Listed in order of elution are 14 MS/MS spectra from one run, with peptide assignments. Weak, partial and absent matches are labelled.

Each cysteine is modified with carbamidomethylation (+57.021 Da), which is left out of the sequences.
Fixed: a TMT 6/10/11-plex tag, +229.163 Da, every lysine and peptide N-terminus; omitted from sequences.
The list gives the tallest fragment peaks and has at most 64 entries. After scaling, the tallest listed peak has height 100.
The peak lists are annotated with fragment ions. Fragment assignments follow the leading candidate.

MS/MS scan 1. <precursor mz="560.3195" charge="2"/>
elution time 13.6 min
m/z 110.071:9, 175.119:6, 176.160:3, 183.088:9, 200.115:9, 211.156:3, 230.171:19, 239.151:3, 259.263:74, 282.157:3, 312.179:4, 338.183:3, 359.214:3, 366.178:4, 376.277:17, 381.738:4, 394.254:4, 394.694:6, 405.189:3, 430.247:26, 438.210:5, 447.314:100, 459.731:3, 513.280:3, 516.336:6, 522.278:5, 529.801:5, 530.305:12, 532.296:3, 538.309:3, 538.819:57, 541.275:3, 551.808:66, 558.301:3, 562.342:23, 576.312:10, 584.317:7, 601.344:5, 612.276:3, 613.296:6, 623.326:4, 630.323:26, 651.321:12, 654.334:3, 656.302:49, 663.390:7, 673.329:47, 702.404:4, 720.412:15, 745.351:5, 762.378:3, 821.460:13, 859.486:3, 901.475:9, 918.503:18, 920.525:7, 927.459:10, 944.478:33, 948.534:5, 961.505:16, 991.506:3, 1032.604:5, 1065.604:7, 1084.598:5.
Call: none found

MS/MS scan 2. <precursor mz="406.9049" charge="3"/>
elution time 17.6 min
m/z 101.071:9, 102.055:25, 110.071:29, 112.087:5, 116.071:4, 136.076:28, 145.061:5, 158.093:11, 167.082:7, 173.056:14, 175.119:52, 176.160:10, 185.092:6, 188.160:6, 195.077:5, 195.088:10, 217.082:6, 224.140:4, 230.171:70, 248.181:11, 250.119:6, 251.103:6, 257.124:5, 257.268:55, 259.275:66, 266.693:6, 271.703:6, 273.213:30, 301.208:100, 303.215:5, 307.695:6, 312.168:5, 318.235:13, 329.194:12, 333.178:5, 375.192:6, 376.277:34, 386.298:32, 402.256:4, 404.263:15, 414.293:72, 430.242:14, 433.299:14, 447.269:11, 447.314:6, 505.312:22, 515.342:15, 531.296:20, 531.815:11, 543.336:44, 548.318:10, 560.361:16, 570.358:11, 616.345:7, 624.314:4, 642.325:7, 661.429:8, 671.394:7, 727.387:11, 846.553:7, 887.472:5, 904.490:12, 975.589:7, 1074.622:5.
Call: unknown

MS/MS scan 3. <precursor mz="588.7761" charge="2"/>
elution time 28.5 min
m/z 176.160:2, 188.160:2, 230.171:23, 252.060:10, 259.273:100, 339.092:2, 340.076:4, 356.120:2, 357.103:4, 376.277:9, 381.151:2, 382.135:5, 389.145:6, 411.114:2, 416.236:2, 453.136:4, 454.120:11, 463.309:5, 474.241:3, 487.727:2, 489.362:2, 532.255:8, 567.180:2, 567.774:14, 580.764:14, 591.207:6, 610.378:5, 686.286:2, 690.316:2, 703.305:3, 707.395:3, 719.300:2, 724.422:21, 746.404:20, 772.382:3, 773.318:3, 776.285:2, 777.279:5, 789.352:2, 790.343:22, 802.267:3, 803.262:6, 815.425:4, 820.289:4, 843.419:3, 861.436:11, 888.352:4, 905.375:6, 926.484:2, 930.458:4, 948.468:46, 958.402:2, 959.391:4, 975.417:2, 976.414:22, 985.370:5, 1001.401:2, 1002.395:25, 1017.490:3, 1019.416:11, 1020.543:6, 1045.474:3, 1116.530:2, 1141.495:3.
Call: no peptide assigned

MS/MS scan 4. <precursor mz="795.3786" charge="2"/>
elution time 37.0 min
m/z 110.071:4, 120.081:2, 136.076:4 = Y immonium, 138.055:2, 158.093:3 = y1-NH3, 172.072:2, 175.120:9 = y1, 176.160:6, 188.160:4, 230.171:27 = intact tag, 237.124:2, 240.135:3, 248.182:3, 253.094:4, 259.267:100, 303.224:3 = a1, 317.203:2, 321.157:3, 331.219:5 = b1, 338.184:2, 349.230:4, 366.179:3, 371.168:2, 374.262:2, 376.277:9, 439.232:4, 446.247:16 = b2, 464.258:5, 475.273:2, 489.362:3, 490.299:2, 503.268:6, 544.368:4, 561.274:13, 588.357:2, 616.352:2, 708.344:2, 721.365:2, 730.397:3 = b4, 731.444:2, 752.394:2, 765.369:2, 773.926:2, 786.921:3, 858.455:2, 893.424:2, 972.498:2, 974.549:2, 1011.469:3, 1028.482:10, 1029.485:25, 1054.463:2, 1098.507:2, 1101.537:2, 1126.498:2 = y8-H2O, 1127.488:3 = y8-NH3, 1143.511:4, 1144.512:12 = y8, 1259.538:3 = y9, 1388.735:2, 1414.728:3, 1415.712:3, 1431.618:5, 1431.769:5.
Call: TDRQLEY(+79.97)EAR
Match confidence: possible, 45%

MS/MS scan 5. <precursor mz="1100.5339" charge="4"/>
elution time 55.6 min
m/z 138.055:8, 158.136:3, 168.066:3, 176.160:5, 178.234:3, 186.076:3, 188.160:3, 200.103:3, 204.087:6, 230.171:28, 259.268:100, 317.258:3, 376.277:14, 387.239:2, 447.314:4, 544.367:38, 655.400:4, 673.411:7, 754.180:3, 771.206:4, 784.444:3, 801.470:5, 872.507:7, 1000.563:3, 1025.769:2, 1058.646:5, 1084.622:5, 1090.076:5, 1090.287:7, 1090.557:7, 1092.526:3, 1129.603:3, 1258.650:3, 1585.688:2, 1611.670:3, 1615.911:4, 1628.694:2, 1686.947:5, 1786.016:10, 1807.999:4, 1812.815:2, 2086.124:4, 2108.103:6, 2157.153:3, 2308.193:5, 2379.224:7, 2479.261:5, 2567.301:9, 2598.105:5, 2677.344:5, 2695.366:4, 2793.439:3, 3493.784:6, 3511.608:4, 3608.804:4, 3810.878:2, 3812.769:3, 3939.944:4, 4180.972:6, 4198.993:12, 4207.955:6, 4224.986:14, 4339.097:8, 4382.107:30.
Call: none found

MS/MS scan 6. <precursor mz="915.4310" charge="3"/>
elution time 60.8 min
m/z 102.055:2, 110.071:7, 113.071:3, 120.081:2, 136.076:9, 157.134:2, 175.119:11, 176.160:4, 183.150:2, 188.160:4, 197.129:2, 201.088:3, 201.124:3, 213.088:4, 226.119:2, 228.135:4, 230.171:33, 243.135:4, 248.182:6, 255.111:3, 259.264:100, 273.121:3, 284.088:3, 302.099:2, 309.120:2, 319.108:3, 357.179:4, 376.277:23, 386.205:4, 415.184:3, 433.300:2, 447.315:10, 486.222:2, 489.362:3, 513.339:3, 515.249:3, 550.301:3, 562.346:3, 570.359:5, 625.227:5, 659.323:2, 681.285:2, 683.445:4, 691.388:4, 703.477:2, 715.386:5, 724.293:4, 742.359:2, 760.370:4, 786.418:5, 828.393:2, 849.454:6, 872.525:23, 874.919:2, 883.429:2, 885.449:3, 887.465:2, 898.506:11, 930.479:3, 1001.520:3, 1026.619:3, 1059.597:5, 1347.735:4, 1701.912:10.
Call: unidentified

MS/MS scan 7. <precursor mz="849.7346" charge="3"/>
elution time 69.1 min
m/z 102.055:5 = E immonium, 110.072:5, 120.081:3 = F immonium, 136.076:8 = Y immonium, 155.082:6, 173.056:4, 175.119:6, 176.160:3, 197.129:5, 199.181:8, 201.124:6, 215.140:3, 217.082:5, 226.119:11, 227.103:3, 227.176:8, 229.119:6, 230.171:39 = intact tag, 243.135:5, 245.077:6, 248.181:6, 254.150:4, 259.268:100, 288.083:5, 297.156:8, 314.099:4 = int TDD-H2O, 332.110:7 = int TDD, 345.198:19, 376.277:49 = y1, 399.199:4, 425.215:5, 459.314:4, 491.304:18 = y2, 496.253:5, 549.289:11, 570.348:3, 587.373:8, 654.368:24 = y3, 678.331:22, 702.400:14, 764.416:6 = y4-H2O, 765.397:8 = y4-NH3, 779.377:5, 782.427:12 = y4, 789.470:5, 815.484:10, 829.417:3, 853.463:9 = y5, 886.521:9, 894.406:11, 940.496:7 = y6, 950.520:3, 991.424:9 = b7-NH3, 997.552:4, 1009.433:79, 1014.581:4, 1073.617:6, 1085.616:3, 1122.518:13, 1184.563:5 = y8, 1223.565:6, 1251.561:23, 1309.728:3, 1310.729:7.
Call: NGFETDDLEIDESAQYDK
Match confidence: probable, 90%
Modifications: only the fixed ones; Explained intensity: 30%

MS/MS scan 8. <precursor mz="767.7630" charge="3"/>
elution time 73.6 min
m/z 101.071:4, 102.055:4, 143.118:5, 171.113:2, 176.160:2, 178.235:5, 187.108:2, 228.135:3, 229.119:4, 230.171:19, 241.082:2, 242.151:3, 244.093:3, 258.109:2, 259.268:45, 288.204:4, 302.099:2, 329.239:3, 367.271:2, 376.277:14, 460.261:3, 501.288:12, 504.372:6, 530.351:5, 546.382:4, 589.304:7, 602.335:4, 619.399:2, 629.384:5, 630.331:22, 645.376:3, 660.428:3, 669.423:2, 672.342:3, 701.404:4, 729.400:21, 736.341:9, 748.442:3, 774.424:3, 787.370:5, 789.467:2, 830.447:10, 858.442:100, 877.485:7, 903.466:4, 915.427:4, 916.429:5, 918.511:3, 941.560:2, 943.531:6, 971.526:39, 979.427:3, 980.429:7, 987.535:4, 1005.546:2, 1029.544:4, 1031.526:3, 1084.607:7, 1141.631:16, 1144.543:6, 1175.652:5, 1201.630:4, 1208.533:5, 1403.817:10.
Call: no reliable match

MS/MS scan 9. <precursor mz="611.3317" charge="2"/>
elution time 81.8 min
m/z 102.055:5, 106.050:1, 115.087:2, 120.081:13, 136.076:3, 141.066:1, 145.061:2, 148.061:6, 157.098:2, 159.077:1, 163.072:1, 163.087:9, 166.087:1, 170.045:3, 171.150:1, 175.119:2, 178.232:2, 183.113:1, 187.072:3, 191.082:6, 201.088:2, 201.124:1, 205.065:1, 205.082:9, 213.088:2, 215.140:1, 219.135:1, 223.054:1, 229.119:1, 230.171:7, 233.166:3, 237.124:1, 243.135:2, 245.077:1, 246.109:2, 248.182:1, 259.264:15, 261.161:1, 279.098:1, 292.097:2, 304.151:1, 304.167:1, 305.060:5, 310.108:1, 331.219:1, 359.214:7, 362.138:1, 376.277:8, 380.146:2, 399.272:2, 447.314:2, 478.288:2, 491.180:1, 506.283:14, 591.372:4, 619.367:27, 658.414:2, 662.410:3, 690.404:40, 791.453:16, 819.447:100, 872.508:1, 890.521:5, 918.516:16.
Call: no peptide assigned

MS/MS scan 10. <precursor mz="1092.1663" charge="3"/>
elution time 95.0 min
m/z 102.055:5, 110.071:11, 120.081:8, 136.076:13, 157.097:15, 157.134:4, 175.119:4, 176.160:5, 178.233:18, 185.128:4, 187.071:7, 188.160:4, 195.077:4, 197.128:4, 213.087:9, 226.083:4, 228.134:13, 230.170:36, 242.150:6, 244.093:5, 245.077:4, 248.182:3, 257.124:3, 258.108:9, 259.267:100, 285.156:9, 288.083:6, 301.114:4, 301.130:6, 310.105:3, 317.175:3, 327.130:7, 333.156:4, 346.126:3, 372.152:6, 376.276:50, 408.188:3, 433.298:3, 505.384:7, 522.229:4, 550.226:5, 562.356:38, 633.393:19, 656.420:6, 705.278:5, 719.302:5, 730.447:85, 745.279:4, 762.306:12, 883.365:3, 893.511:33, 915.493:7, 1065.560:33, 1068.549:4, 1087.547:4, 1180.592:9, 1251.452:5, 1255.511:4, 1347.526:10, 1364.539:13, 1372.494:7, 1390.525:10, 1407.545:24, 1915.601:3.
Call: unknown

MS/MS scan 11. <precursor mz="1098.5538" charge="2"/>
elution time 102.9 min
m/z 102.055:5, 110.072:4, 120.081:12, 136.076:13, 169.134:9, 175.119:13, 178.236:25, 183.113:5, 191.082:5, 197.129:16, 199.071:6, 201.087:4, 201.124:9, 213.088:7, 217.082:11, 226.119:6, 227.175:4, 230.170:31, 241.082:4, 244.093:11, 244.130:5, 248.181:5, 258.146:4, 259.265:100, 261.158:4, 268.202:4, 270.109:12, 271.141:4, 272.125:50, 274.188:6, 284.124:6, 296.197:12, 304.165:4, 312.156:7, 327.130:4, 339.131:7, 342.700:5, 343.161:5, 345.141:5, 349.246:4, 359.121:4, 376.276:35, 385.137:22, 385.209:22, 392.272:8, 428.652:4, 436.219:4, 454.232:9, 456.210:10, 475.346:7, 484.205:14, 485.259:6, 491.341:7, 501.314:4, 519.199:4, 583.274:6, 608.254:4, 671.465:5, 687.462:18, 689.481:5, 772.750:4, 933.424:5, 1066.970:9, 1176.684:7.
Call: unidentified

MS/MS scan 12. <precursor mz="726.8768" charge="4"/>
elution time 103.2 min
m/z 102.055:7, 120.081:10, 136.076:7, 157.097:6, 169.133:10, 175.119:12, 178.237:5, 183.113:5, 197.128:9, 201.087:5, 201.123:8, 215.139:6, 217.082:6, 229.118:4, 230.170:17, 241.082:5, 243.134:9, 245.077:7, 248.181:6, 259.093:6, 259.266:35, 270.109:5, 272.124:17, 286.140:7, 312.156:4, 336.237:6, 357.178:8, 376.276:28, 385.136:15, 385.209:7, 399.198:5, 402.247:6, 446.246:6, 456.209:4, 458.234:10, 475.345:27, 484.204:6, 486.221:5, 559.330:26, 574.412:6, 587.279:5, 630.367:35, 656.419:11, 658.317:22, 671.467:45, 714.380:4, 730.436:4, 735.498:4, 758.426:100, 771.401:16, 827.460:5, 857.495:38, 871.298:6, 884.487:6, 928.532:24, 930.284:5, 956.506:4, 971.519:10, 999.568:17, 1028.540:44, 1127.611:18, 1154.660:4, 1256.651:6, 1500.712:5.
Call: unknown

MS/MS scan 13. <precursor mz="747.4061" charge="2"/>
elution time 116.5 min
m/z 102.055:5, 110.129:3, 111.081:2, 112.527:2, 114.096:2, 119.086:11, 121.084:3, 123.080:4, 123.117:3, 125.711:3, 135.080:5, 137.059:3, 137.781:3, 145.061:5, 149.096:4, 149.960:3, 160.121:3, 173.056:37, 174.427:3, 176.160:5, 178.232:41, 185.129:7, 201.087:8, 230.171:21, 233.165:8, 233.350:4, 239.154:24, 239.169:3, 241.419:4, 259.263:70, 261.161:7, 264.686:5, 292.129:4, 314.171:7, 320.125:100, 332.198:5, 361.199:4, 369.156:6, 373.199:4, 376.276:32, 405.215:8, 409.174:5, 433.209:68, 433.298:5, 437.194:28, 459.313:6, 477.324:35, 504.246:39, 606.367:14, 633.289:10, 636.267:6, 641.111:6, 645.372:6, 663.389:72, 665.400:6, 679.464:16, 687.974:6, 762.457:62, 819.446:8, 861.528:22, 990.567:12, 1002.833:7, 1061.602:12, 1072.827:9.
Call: unassigned

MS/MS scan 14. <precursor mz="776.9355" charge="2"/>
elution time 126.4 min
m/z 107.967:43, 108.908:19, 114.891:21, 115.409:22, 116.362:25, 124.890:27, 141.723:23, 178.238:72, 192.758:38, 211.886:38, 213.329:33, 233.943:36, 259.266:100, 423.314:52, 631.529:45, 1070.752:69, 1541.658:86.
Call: unidentified

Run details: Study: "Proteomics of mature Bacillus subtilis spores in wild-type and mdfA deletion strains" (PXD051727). Sampled organism(s): Bacillus subtilis PY79. Experimental condition: strain: PY79; material: mature spores; extract: high pH reversed-phase peptide fraction; fraction: 1. Proteins were proteolysed with trypsin. Instrument of acquisition: Orbitrap Fusion.